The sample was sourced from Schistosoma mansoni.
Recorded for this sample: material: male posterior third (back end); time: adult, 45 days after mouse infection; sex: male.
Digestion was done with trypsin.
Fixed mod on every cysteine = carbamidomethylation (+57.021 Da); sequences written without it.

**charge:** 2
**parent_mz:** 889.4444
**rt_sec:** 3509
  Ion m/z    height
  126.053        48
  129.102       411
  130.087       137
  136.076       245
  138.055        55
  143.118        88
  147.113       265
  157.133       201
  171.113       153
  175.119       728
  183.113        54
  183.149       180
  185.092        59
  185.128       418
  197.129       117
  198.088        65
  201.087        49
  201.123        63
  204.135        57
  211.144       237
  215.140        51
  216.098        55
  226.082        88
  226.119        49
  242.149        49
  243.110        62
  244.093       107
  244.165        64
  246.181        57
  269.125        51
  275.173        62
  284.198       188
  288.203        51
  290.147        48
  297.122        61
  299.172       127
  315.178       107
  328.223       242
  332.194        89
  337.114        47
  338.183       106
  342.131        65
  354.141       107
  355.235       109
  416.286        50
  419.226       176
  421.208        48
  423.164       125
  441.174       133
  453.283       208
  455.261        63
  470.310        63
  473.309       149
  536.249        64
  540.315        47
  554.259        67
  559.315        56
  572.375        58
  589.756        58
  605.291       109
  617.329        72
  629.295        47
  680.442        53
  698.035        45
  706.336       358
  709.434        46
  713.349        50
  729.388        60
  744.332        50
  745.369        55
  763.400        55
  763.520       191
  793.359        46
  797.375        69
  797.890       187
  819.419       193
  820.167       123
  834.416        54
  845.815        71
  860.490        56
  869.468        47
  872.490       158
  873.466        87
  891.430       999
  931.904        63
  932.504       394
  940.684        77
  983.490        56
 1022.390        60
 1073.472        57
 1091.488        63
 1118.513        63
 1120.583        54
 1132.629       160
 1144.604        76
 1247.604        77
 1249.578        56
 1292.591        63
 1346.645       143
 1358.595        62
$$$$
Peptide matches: {"AIVAMGDHNCHVGLGVK": "99%"}
Formula: C75H124N24O22S2
Matched intensity: 29%
Source protein: Small ribosomal subunit protein uS5 (G4VH46)
Protein positions: 107-123
Species: Schistosoma mansoni
What each peak is:
b9-H2O 891.430
b2 185.128
y1-H2O 129.102
y1 147.113
a2 157.133
b3 284.198
y5 473.309
y1-NH3 130.087
b4 355.235
y15^2+ 797.375
y12 1292.591
y6 572.375
y2 246.181
y9 983.490
y10 1120.583
y4 416.286
y8 869.468
y7 709.434